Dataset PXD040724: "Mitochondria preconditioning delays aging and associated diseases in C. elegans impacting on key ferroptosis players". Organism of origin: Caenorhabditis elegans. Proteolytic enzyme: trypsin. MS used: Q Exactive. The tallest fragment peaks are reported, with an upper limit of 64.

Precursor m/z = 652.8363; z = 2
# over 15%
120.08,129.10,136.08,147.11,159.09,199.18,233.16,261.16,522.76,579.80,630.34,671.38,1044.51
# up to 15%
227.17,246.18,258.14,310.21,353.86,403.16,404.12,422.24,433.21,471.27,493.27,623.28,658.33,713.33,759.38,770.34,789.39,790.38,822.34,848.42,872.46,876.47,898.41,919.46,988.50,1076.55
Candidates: {"FLGDIEHAFQK": "almost certain, 99%"}
Modifications: none | Chemical formula: C61H89N15O17 | Precursor mass error: +1.5 ppm | Backbone bonds with an ion: 7 of 10 | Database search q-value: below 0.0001
What each peak is:
* 120.08 = imm F
* 129.10 = y1-H2O
* 147.11 = y1
* 233.16 = a2
* 258.14 = y2-NH3
* 261.16 = b2
* 422.24 = y3
* 433.21 = b4
* 493.27 = y4
* 522.76 = y9 2+
* 630.34 = y5
* 759.38 = y6
* 872.46 = y7
* 1044.51 = y9